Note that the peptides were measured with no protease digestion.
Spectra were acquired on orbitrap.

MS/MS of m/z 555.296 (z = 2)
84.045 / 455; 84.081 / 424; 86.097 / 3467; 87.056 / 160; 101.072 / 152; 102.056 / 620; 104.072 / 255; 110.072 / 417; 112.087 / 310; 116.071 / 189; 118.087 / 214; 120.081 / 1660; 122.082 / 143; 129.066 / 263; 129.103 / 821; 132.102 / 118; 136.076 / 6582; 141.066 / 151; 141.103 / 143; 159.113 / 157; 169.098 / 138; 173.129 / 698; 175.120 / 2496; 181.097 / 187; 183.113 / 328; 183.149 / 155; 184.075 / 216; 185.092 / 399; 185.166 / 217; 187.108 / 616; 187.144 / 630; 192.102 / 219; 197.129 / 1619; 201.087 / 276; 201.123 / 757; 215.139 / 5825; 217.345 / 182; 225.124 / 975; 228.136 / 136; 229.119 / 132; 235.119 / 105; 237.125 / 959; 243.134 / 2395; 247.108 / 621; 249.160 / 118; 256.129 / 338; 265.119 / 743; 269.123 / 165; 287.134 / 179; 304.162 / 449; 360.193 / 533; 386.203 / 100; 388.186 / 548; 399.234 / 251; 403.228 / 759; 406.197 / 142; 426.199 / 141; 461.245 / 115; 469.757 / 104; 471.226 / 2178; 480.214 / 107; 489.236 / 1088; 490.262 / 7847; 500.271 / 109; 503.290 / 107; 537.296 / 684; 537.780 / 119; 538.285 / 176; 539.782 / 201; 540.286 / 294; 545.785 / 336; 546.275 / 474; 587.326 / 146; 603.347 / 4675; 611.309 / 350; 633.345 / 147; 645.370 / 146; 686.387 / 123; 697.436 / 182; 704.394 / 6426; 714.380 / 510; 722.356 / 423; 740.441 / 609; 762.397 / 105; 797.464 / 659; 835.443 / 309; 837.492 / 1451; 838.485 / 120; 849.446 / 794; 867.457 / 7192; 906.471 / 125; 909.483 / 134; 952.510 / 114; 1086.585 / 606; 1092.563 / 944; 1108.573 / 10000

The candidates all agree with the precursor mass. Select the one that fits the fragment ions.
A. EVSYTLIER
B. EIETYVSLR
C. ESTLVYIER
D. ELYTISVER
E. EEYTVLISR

ELYTISVER, choice D. Matched b and y ions per candidate: 3 for A, 3 for B, 2 for C, 9 for D and 1 for E.

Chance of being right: 0.99
Ion assignments: 84.045 (immonium E-H2O) | 86.097 (immonium L/I) | 102.056 (a(1)) | 112.087 (immonium R-NH3) | 136.076 (immonium Y) | 159.113 (int. SV-CO) | 169.098 (int. SV-H2O) | 173.129 (int. IS-CO) | 175.120 (y(1)) | 183.113 (int. IS-H2O) | 187.108 (int. SV) | 201.123 (int. IS) | 215.139 (a(2)) | 225.124 (b(2)-H2O) | 229.119 (int. VE) | 237.125 (y(4)-NH3++) | 243.134 (b(2)) | 247.108 (int. YT-H2O) | 265.119 (int. YT) | 287.134 (y(2)-NH3) | 304.162 (y(2)) | 386.203 (y(3)-NH3) | 388.186 (b(3)-H2O) | 403.228 (y(3)) | 406.197 (b(3)) | 489.236 (b(4)-H2O) | 490.262 (y(4)) | 603.347 (y(5)) | 686.387 (y(6)-H2O) | 704.394 (y(6)) | 849.446 (y(7)-H2O) | 867.457 (y(7))